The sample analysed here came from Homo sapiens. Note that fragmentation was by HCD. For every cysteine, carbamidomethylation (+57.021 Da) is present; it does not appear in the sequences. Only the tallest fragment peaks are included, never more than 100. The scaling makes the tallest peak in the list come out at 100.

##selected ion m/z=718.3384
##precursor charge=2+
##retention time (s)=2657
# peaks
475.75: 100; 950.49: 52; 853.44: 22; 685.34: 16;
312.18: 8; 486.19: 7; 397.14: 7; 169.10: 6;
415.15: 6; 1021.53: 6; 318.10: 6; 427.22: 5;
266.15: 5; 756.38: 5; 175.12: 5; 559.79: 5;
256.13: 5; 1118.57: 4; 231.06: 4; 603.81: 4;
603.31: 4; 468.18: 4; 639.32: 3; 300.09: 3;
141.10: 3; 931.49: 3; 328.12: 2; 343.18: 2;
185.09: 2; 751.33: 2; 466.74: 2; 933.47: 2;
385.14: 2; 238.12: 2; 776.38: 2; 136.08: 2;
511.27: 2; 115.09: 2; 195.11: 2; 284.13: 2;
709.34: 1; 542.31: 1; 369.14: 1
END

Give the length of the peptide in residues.
It has 13 residues.

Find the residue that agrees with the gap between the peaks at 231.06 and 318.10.
The distance between the peaks is 87.04, which fits the residue mass of serine (S), 87.03.

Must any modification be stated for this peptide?
No, there is none to report.

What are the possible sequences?
DDSPAPPAPFEHR
P(correct): 99%

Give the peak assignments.
141.10 is PA-28 internal; 169.10 is PA internal; 175.12 is y1; 185.09 is SP internal; 195.11 is PP internal; 231.06 is b2; 238.12 is SPA-18 internal; 256.13 is SPA internal; 266.15 is PAP internal; 300.09 is b3-18; 312.18 is y2; 318.10 is b3; 397.14 is b4-18; 415.15 is b4; 427.22 is y7^2; 466.74 is y8-18^2; 468.18 is b5-18; 475.75 is y8^2; 486.19 is b5; 511.27 is y9^2; 559.79 is y10^2; 603.31 is y11^2; 603.81 is y11^2+i; 639.32 is PPAPFE internal; 685.34 is y5; 751.33 is b8; 756.38 is y6; 853.44 is y7; 950.49 is y8; 1021.53 is y9; 1118.57 is y10